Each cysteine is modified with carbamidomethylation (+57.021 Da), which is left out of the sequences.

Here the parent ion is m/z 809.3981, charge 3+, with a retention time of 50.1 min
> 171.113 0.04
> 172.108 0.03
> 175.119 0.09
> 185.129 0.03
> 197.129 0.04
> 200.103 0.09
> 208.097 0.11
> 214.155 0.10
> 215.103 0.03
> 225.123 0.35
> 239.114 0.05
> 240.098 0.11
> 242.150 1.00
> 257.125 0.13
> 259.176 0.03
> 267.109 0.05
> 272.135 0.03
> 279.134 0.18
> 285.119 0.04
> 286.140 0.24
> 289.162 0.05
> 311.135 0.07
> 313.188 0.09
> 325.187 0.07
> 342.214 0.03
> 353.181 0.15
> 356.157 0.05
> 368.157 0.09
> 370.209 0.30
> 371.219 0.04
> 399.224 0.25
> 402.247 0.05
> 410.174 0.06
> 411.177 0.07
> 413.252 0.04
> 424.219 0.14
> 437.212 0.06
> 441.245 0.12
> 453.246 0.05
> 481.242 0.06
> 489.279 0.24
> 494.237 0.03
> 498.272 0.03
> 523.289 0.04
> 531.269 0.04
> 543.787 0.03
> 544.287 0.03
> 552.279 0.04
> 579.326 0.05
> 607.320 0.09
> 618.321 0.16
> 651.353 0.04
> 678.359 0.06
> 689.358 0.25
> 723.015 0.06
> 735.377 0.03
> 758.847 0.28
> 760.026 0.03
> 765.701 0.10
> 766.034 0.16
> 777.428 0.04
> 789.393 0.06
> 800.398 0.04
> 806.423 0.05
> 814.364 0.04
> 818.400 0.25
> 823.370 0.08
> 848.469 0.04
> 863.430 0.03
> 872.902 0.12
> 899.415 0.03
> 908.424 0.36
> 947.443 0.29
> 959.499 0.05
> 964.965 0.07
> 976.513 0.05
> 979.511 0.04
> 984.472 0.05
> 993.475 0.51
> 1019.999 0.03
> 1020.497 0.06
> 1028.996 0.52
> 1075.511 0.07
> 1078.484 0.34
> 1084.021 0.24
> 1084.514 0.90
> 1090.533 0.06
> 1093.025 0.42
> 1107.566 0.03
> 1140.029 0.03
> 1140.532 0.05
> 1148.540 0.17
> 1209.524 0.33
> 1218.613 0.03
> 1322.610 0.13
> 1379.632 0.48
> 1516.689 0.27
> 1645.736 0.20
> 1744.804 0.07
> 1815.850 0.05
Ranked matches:
1) LQQAGIAVEHGLMMEEAESLNR: 0.99
Theoretical neutral mass: 2425.1730 Da | Precursor error: -0.2 ppm | Backbone bonds with an ion: 20 of 21 | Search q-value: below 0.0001 | Source protein: Riboflavin biosynthesis protein RibD (ribD, A0A6L9JQX8) | Protein positions: 109-130 | Protein's organism: Photorhabdus laumondii | Neutral mass: 2425.172 Da | Order not shown by the fragments: L1-Q2
Ion assignments: 242.150 b2 | 1084.514 y20-17^2 | 1028.996 y19^2 | 993.475 y18^2 | 1379.632 y12 | 1093.025 y20^2 | 908.424 y16^2 | 225.123 b2-17 | 1078.484 y9 | 1209.524 y10 | 370.209 b3 | 947.443 y8 | 758.847 y13^2 | 1516.689 y13 | 818.400 y7 | 689.358 y6 | 489.279 y4 | 1084.021 y20-18^2 | 1645.736 y14 | 1148.540 y21-17^2 | 618.321 y5 | 353.181 b3-17 | 424.219 b4-17 | 257.125 QQ internal | 1322.610 y11 | 872.902 y15^2 | 441.245 b4 | 214.155 a2 | 175.119 y1 | 200.103 QA internal | 313.188 AGIA internal | 823.370 y14^2 | 964.965 y17^2 | 1744.804 y15 | 481.242 b5-17 | 437.212 AVEH internal | 289.162 y2 | 402.247 y3 | 239.114 EH-28 internal | 1815.850 y16 | 267.109 EH internal | 984.472 y18-18^2 | 814.364 y14-18^2 | 371.219 b3+i | 171.113 GI internal | 800.398 y7-18 | 413.252 a4 | 544.287 b11-18^2+i | 172.108 QA-28 internal | 498.272 b5 | 272.135 y2-17 | 185.129 IA internal | 899.415 y16-18^2 | 342.214 a3 | 543.787 b11-18^2

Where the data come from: Sample species: Photorhabdus laumondii. Enzyme: trypsin. Instrument for these spectra: Q Exactive.